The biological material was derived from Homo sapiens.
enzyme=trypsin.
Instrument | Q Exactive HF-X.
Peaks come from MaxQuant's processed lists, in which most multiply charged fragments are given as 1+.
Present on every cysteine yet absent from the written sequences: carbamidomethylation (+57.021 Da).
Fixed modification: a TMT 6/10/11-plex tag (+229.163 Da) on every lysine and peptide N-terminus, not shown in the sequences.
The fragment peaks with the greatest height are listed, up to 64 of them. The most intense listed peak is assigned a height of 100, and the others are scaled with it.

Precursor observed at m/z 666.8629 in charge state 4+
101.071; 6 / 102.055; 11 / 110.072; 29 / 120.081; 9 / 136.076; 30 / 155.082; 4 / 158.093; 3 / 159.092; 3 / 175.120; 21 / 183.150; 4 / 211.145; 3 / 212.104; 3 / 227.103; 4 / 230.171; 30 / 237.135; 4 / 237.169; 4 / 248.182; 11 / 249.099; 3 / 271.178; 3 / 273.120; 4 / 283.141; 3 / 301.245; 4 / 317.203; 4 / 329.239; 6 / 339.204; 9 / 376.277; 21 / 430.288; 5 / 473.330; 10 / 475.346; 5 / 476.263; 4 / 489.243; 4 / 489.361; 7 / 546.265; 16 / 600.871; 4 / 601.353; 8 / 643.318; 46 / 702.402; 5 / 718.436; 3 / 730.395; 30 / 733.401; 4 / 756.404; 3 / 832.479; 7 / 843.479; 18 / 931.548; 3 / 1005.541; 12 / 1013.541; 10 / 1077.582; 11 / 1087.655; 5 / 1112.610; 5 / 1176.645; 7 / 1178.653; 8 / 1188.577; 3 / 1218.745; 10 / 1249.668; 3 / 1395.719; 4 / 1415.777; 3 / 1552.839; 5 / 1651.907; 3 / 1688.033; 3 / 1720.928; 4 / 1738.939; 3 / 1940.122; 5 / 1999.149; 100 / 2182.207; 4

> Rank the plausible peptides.
SINGELYAPLQHVSAVLPGGAADR
Probability correct: 99%
Runners-up: none

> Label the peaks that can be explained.
immonium Q 101.07, immonium E 102.06, immonium H 110.07, immonium Y 136.08, int PG 155.08, y1-NH3 158.09, y1 175.12, int PL-CO 183.15, int PL 211.15, int PGG 212.10, intact tag 230.17, int HV 237.14, y2-NH3 273.12, int PGGA 283.14, b1 317.20, int PLQ 339.20, b2 430.29, int PLQH 476.26, y5 489.24, y6 546.27, b4 601.35, y7 643.32, a5 702.40, b5 730.40, y8 756.40, b6 843.48, y11 1013.54, b8 1077.58, y12 1112.61, y13 1249.67, b11 1415.78, b12 1552.84, b13 1651.91, b14-H2O 1720.93, b14 1738.94

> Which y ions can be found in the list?
y1, y5, y6, y7, y8, y11, y12 and y13.

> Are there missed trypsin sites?
Count: 0.

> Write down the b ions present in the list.
b1, b2, b4, b5, b6, b8, b11, b12, b13 and b14.